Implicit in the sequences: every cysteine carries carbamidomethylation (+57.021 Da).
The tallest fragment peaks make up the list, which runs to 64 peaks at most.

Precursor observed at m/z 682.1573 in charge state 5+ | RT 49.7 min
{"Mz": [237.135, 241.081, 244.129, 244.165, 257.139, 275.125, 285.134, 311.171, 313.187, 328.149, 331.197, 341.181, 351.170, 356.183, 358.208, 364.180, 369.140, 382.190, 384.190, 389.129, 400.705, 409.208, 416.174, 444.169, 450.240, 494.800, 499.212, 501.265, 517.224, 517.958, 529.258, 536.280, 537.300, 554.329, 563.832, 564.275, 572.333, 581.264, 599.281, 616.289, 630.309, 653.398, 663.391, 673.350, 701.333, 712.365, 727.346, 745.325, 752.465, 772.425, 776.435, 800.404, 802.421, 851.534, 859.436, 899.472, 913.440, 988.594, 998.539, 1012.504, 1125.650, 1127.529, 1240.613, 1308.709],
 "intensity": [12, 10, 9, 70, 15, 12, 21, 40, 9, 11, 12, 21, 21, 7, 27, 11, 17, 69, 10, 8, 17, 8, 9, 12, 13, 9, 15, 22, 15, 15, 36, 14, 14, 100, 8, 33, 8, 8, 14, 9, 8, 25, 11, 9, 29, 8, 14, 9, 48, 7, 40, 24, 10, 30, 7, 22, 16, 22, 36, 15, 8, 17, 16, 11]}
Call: IMHFPTWVDLKGEDSVPETVHHVVVPVNPK
Estimated confidence: confident
Elemental formula: C157H240N40O43S | Calculated monoisotopic mass: 3405.7544 Da | Precursor mass error: -1.2 ppm | Bonds covered: 17 of 29 | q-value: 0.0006 | Protein: ATP-dependent RNA helicase DDX1 (ddx1, A2VD92) | Organism: Xenopus laevis | Order not shown by the fragments: I1-H3, P5-T6, K11-V16, P17-E18, T19-V20, P26-V27, P29-K30
Annotation: y2 at 244.165, y3 at 358.208, y5 at 554.329, y6 at 653.398, y7 at 752.465, y8 at 851.534, y9 at 988.594, y9(2+) at 494.800, y10 at 1125.650, y12(2+) at 663.391, y14(2+) at 776.435, y14(3+) at 517.958, b3 at 382.190, b4 at 529.258, b6(2+) at 364.180, b7 at 913.440, b8 at 1012.504, b9 at 1127.529, b9(2+) at 564.275, b10 at 1240.613, y3-NH3 at 341.181, y5-NH3 at 537.300, a4 at 501.265, internal VH at 237.135, internal HF-CO at 257.139, internal HH at 275.125, internal HF at 285.134, internal PVN at 311.171, internal PET at 328.149, internal GEDS at 389.129, internal MHF at 416.174, internal PTWVD at 599.281, internal PETVHH at 701.333, internal PTWVDL at 712.365

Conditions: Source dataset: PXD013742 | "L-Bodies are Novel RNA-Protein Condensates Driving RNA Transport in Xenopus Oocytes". Sample source (organism): Xenopus laevis. The proteins underwent trypsin digestion. What were the spectra measured on? Q Exactive.